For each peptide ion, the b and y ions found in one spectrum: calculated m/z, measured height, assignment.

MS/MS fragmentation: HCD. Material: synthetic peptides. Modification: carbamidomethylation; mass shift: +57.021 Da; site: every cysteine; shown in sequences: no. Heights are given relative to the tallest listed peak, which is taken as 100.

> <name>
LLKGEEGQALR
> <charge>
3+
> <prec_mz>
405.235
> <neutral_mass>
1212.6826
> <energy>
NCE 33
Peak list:
144.605 (0.6) (y2++)
175.119 (65.5) (y1)
180.124 (2.5) (y3++)
227.175 (8.2) (b2)
271.171 (8.6) (b5++)
288.203 (39.4) (y2)
335.692 (1.1) (b6++)
355.270 (1.1) (b3)
359.240 (100.0) (y3)
364.203 (1.4) (b7++)
412.292 (4.1) (b4)
487.299 (21.1) (y4)
494.265 (34.3) (y9++)
541.334 (8.1) (b5)
544.320 (33.4) (y5)
550.807 (6.4) (y10++)
670.377 (4.0) (b6)
673.363 (11.0) (y6)
727.398 (3.5) (b7)
802.405 (4.6) (y7)
855.457 (1.0) (b8)
859.427 (45.8) (y8)
987.522 (1.1) (y9)

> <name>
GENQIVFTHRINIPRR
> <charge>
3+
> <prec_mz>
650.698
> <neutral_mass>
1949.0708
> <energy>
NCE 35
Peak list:
175.119 (100.0) (y1)
187.071 (36.0) (b2)
214.640 (1.4) (y3++)
271.182 (0.7) (y4++)
301.114 (23.8) (b3)
328.204 (1.0) (y5++)
384.746 (2.3) (y6++)
428.273 (9.3) (y3)
429.173 (19.3) (b4)
462.796 (3.9) (y7++)
531.326 (10.5) (y8++)
541.357 (1.5) (y4)
542.257 (4.6) (b5)
581.849 (18.6) (y9++)
655.384 (52.4) (y10++)
704.918 (93.8) (y11++)
761.460 (40.0) (y12++)
768.484 (3.5) (y6)
825.489 (11.5) (y13++)
882.511 (11.0) (y14++)
888.487 (3.4) (b15++)

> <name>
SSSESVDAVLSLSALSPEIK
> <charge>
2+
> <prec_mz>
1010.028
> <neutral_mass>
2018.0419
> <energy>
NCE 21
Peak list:
147.113 (7.2) (y1)
175.071 (1.0) (b2)
260.197 (5.5) (y2)
262.103 (1.0) (b3)
391.146 (3.8) (b4)
478.178 (4.5) (b5)
486.292 (100.0) (y4)
573.324 (81.8) (y5)
577.246 (9.1) (b6)
686.408 (20.8) (y6)
692.273 (10.2) (b7)
757.445 (29.8) (y7)
763.310 (16.5) (b8)
862.379 (32.1) (b9)
922.996 (2.0) (y18++)
975.463 (23.7) (b10)
1044.594 (64.6) (y10)
1062.495 (9.2) (b11)
1157.678 (78.5) (y11)
1175.579 (6.4) (b12)
1256.746 (24.9) (y12)
1262.611 (7.6) (b13)
1327.783 (12.5) (y13)
1333.648 (2.9) (b14)
1442.810 (32.5) (y14)
1446.732 (17.1) (b15)
1533.764 (18.7) (b16)
1541.879 (5.9) (y15)
1628.911 (4.6) (y16)
1872.944 (1.0) (b19)

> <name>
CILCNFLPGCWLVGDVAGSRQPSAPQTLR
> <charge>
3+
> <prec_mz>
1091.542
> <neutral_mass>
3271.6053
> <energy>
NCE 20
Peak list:
175.119 (2.4) (y1)
274.122 (8.3) (b2)
387.206 (4.0) (b3)
808.348 (7.0) (b6)
820.429 (5.2) (y16++)
921.432 (12.4) (b7)
1018.485 (2.7) (b8)
1019.545 (3.7) (y19++)
1128.071 (5.9) (y21++)
1176.598 (100.0) (y22++)
1233.140 (19.5) (y23++)
1306.674 (10.1) (y24++)
1363.695 (7.7) (y25++)
1443.711 (6.2) (y26++)
1500.253 (5.2) (y27++)

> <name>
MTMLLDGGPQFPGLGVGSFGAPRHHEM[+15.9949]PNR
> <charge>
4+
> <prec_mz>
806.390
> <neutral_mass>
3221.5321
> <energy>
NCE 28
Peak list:
175.119 (4.5) (y1)
233.095 (10.7) (b2)
364.136 (14.4) (b3)
386.215 (2.0) (y3)
400.179 (1.5) (y6++)
477.220 (10.1) (b4)
533.250 (3.5) (y4)
536.920 (1.6) (y14+++)
569.943 (1.8) (y15+++)
588.950 (2.1) (y16+++)
590.304 (4.9) (b5)
595.286 (5.2) (y9++)
626.644 (1.6) (y17+++)
659.315 (10.4) (y11++)
678.003 (30.2) (y19+++)
705.331 (4.9) (b6)
727.025 (6.3) (y20+++)
732.849 (6.3) (y12++)
762.352 (2.2) (b7)
776.365 (6.9) (y13++)
802.062 (4.8) (y22+++)
804.876 (40.3) (y14++)
819.374 (6.5) (b8)
821.070 (2.0) (y23+++)
854.410 (9.8) (y15++)
854.423 (9.8) (b25+++)
878.419 (2.4) (y25+++)
882.921 (43.2) (y16++)
939.463 (7.3) (y17++)
946.449 (2.0) (b27+++)
967.974 (22.1) (y18++)
997.489 (2.1) (y28+++)
1016.500 (100.0) (y19++)
1044.485 (9.1) (b10)
1090.034 (16.1) (y20++)
1191.554 (5.7) (b11)
1345.628 (2.0) (b13)
1345.652 (2.0) (b26++)

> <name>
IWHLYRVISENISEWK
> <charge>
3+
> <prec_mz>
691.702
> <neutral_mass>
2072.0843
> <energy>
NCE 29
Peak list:
147.113 (70.0) (y1)
333.192 (39.3) (y2)
437.230 (13.8) (b3)
706.378 (13.3) (b11++)
762.396 (32.8) (y12++)
762.920 (22.1) (b12++)
818.938 (32.4) (y13++)
887.468 (100.0) (y14++)
980.507 (13.5) (y15++)
992.468 (15.6) (y8)

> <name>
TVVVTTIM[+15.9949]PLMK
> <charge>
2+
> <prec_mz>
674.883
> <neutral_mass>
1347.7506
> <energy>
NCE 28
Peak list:
147.113 (6.3) (y1)
201.123 (89.9) (b2)
278.153 (4.3) (y2)
300.192 (79.3) (b3)
374.708 (0.6) (y6++)
399.260 (15.6) (b4)
425.232 (0.5) (y7++)
475.756 (6.3) (y8++)
488.290 (31.5) (y4)
500.308 (5.0) (b5)
525.290 (4.1) (y9++)
574.825 (3.0) (y10++)
635.326 (21.2) (y5)
748.410 (25.2) (y6)
849.457 (36.5) (y7)
861.475 (0.7) (b8)
950.505 (100.0) (y8)
1049.573 (55.1) (y9)
1148.642 (38.0) (y10)

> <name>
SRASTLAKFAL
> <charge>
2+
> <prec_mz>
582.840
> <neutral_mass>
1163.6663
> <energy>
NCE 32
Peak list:
132.102 (4.5) (y1)
203.139 (11.7) (y2)
244.140 (2.6) (b2)
308.674 (0.9) (b6++)
315.178 (0.9) (b3)
344.193 (1.2) (b7++)
350.207 (7.2) (y3)
402.210 (1.5) (b4)
408.240 (3.9) (b8++)
478.302 (10.1) (y4)
481.775 (82.9) (b9++)
517.293 (67.8) (b10++)
549.340 (2.5) (y5)
616.341 (29.5) (b6)
687.378 (100.0) (b7)
763.471 (0.4) (y7)
815.473 (69.7) (b8)
921.540 (1.0) (y9)
962.542 (4.6) (b9)
1033.579 (0.9) (b10)